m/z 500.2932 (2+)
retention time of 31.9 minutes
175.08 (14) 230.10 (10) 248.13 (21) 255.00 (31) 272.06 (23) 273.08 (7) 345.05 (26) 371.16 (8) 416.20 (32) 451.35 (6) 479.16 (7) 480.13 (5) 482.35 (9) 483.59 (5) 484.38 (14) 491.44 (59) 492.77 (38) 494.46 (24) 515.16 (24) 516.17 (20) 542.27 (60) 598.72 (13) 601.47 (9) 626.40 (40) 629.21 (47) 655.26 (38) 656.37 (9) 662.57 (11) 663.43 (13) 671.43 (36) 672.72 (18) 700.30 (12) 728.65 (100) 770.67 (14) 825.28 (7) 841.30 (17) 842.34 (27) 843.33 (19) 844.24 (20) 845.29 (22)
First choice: (tmt)-DGNLVPR
Reliability: 99%
Close rivals: n/a
Mass error: +0.7 ppm
Matched intensity: 30%
Bond coverage: 5 of 6
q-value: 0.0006
Residues the ladder does not order: G2-N3
Interpreted peaks:
175.08 y1
272.06 y2
345.05 b1
371.16 y3
484.38 y4
491.44 precursor-H2O²⁺
516.17 b3
629.21 b4
655.26 y6
656.37 y6 M+1
700.30 a5
825.28 b6

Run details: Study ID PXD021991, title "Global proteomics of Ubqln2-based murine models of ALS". Species listed for the study: Homo sapiens and Mus musculus. Conditions of this sample: material: hippocampus; tmt channels: Ubqln2 knockout and wild type littermates mixed; method: TMT10-plex SPS-MS3, Orbitrap Fusion; fraction: 11. The digest was prepared with trypsin. Which fragmentation method? CID. Fragment m/z values are accurate only to about 0.5.